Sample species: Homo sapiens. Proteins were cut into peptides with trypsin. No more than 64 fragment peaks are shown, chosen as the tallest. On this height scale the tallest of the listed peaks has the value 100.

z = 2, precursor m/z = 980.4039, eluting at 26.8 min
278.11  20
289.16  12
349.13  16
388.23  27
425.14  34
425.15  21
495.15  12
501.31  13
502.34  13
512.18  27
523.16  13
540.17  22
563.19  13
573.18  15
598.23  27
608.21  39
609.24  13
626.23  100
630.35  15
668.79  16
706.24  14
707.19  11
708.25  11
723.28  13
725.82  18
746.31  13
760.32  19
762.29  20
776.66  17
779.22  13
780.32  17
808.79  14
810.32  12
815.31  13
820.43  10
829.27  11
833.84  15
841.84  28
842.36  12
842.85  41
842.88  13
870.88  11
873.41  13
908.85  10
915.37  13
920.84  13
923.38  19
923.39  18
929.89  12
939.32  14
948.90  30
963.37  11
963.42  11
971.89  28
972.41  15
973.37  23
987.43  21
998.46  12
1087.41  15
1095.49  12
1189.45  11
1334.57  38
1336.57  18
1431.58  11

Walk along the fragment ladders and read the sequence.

The precursor, m/z 980.4039 with charge state 2+, has neutral mass 1958.793 Da.

y ions, from the C-terminus, starting at water plus a proton (19.018):
y2 289.16: +270.14 = perhaps N + R (order unknown)
y3 388.23: +99.07 = V
y4 501.31: +113.08 = L/I
y5 630.35: +129.04 = E
y? 987.43: +357.08 = residues not identified by this step
y? 1334.57: +347.14 = residues not identified by this step
Taking the last y ion from MH+ leaves 625.23 = residues not identified by this step

The b-ion series, read from the N-terminus, with a start of 1.007 (one proton):
b2 278.11: +277.10 = perhaps N + Y (order unknown)
b3 425.15: +147.04 = M(+15.99)
b4 512.18: +87.03 = S
b5 626.23: +114.05 = N
b6 723.28: +97.05 = P
b7 810.32: +87.04 = S
b8 973.37: +163.05 = Y
b9 1087.41: +114.04 = N

b 1087.41 plus y 630.35 differs from the neutral mass plus two protons by 243.05 = Y(+79.97)

Sequence with mass gaps: [277.10 Da]M[Oxidation]SNPSYNY[Phospho]ELV[270.14 Da]. L = Leu or Ile.

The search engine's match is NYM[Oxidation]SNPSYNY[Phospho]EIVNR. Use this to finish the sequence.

NY weighs 277.106, for the gap of 277.10.
NR weighs 270.144, for the gap of 270.14.
The peptide's calculated mass is 1958.787 Da.

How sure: high, 95%
Annotation:
278.11	b2
289.16	y2
388.23	y3
425.15	b3
495.15	b4-NH3
501.31	y4
512.18	b4
598.23	a5
608.21	b5-H2O
626.23	b5
630.35	y5
706.24	b6-NH3
723.28	b6
746.31	b7-CH4SO
810.32	b7
841.84	y13++
923.38	y14++
971.89	precursor-NH3++
973.37	b8
987.43	y7
1087.41	b9
1334.57	y10
1431.58	y11-NH3